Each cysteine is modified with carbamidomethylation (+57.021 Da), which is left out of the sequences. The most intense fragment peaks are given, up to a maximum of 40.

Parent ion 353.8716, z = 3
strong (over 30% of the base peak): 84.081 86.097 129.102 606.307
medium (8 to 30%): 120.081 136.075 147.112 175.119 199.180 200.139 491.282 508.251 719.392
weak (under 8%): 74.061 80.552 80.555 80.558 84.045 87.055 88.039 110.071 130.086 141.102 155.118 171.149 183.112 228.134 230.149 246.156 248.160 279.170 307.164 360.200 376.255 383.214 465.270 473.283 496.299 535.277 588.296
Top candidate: NILLDDKTK
Confidence in the match: near certain
Modified residues: none | Elemental formula: C46H82N12O16 | Precursor error: -4.0 ppm | Explained intensity: 71% | Cleavages seen: 8 of 8 | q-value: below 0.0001 | Protein: Succinate--CoA ligase [ADP/GDP-forming] subunit alpha, mitochondrial (G4VI16) | Taxon: Schistosoma mansoni | Neutral mass: 1058.593 Da
Matched peaks: 86.097 [imm(L/I)]; 606.307 [y5]; 84.081 [imm(K-17)]; 129.102 [y1-18]; 200.139 [a2]; 719.392 [y6]; 491.282 [y4]; 147.112 [y1]; 473.283 [y8^2+]; 130.086 [y1-17]; 88.039 [imm(D)]; 87.055 [a1]; 248.160 [y2]; 588.296 [y5-18]; 228.134 [b2]; 376.255 [y3]; 74.061 [y1^2+]; 360.200 [y6^2+]; 230.149 [y2-18]

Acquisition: Sample from Schistosoma mansoni. Conditions of this sample: material: esophageal fragment of adult worm; time: adult, 45 days after mouse infection. The protease used was trypsin. Acquisition instrument: Q Exactive HF.